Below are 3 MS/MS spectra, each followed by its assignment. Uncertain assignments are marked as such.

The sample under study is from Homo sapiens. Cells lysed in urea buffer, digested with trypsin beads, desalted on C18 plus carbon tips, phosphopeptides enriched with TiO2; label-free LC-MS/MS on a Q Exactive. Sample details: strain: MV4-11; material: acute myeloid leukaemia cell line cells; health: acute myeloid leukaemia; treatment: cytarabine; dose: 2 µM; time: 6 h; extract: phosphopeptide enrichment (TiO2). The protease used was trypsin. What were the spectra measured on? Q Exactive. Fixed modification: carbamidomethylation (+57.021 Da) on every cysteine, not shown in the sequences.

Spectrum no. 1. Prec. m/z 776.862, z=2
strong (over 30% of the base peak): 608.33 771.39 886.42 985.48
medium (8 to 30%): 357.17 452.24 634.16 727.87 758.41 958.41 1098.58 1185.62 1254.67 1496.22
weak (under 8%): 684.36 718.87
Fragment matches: y5 608.33 | y6 +Y 771.39 | y7 +D 886.42 | y8 +V 985.48 | y9 +L 1098.58 | b4-98 357.17 | b7-98 684.36 | prec-98^2+ 727.87
Shortlist: {"S[+79.9663]LSSLVDYPHQAR": "60%", "SLS[+79.9663]SLVDYPHQAR": "30%", "SLSS[+79.9663]LVDYPHQAR": "10%"}
Localization is not certain.
Taxon: Homo sapiens | Precursor neutral mass: 1551.709 Da

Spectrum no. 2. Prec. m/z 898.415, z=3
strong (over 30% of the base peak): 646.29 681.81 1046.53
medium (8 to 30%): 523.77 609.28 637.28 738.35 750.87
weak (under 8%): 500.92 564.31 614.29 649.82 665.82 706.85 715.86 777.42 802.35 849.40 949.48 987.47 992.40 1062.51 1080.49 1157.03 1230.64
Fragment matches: none made
Shortlist: no confident match
Precursor neutral mass: 2692.223 Da

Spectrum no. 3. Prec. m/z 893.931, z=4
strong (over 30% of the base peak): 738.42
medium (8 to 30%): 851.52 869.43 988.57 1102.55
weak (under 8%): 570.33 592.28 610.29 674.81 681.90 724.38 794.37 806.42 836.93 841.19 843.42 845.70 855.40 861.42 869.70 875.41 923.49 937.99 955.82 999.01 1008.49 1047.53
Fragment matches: y6 570.33 | y8 +PA 738.42 | y9 +L 851.52 | y10 +H 988.57 | b6-98 610.29
Shortlist: {"SS[+79.9663]PQLDPLRKS[+79.9663]PTMEQAVQTASAHLPAPAAVGR as its M+1 isotope": "20%", "S[+79.9663]SPQLDPLRKS[+79.9663]PTMEQAVQTASAHLPAPAAVGR as its M+1 isotope": "10%", "SS[+79.9663]PQLDPLRKSPTMEQAVQTAS[+79.9663]AHLPAPAAVGR as its M+1 isotope": "5%"}
Localization is not certain.
Precursor neutral mass: 3571.695 Da (M+1 peak)